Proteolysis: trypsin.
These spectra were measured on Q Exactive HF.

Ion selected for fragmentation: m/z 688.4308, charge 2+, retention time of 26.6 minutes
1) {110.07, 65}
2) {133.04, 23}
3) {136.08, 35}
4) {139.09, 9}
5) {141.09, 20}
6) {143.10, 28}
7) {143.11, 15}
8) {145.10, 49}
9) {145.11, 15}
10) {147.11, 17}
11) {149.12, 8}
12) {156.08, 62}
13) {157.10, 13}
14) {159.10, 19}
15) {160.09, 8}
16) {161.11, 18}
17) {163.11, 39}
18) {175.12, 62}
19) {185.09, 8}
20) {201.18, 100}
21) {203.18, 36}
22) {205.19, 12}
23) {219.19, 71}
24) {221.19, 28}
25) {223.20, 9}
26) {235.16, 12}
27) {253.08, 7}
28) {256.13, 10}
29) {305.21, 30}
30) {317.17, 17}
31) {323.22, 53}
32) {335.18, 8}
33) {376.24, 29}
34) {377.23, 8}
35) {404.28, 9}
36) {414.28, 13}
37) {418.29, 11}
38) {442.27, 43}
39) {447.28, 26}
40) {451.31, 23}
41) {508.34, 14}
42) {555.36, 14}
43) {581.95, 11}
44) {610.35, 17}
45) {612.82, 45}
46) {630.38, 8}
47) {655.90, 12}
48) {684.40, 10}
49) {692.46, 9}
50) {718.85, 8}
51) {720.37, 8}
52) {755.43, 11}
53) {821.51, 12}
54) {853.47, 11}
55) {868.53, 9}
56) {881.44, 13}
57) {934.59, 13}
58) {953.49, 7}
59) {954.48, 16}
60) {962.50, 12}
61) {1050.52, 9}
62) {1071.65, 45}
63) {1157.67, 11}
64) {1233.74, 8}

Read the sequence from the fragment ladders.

The precursor, m/z 688.4308 with charge state 2+, has neutral mass 1374.847 Da.

y series, read from the C-terminus, beginning at water plus a proton (19.018):
y1 451.31: +432.29 = K(+304.21)
y2 508.34: +57.03 = G
y4 692.46: +184.12 = a gap consistent with A + L/I
y5 821.51: +129.05 = E
y6 934.59: +113.08 = L/I
Step from the last y ion to MH+: 441.26 = H with the terminal +304.21

b series from the N-terminal end, starting value H+ (1.007):
b1 442.27: +441.26 = H with the terminal +304.21
b2 555.36: +113.09 = L/I
b3 684.40: +129.04 = E
b4 755.43: +71.03 = A
b5 868.53: +113.10 = L/I
Delta (MH+ - H2O - last b): 489.31 = a gap consistent with G + K(+304.21)

Peptide match [iTRAQ8plex]-HIEALGK[iTRAQ8plex]; calc. mass 1374.844 Da. Telling L from I takes more than these masses.

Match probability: 0.99
Matched peaks: 110.07 -> Imm-H, 442.27 -> b1+, 451.31 -> y1+, 508.34 -> y2+, 555.36 -> b2+, 934.59 -> y6+, 414.28 -> a1+, 821.51 -> y5+, 755.43 -> b4+, 684.40 -> b3+, 868.53 -> b5+, 692.46 -> y4+